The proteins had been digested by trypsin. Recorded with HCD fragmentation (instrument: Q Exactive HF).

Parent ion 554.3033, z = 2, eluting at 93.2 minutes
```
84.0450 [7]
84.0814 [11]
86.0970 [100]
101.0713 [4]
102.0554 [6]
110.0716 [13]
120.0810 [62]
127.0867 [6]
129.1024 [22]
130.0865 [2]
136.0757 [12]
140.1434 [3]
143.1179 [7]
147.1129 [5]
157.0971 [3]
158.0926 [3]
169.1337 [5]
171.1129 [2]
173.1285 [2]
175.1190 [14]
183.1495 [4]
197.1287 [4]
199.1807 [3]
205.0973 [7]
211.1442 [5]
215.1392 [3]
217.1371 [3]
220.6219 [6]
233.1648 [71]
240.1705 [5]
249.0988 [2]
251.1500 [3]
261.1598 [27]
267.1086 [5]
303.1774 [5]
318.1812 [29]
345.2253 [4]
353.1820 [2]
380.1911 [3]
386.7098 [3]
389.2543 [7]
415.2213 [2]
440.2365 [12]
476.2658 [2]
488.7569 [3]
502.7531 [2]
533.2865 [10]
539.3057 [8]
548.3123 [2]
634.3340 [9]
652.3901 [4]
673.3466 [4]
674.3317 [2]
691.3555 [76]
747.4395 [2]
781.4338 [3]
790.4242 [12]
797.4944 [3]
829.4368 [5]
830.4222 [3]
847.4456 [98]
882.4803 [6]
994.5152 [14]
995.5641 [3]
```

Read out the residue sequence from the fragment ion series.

Neutral mass 1106.592 Da (precursor m/z 554.3033, 2+).

y ladder (C-terminus first), start = water + proton (19.018):
y1 175.1190: +156.1012 = R
y3 345.2253: +170.1063 = a gap that fits A + V, or G + L/I (order open)
y4 476.2658: +131.0405 = M
y5 533.2865: +57.0207 = G
y6 634.3340: +101.0475 = T
y7 691.3555: +57.0215 = G
y8 790.4242: +99.0687 = V
y9 847.4456: +57.0214 = G
y10 994.5152: +147.0696 = F
Step from the final y ion to the whole peptide (MH+): 113.08 = L/I

In the b series, reading runs from the N-terminus and begins at a proton (1.007):
b2 261.1598: +260.1525 = a gap that fits F + L/I (order open)
b3 318.1812: +57.0214 = G

Result: LFGVGTGM[170.1063]R, incomplete where a mass is shown. Leu and Ile weigh the same, so both are written L.

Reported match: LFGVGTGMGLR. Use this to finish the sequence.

GL weighs 170.106, for the gap of 170.1063.
The peptide's calculated mass is 1106.591 Da.

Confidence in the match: secure, 99%
Annotated peaks:
- immonium L/I, 86.0970
- immonium F, 120.0810
- int. GV-CO, 129.1024
- int. GL-CO, 143.1179
- int. GV, 157.0971
- y1-NH3, 158.0926
- int. GL, 171.1129
- y1, 175.1190
- int. FG, 205.0973
- a2, 233.1648
- b2, 261.1598
- b3, 318.1812
- y3, 345.2253
- y8-H2O++, 386.7098
- y9-H2O++, 415.2213
- y4, 476.2658
- y10-H2O++, 488.7569
- y5, 533.2865
- y6, 634.3340
- y7-H2O, 673.3466
- y7-NH3, 674.3317
- y7, 691.3555
- y8, 790.4242
- y9-H2O, 829.4368
- y9-NH3, 830.4222
- y9, 847.4456
- y10, 994.5152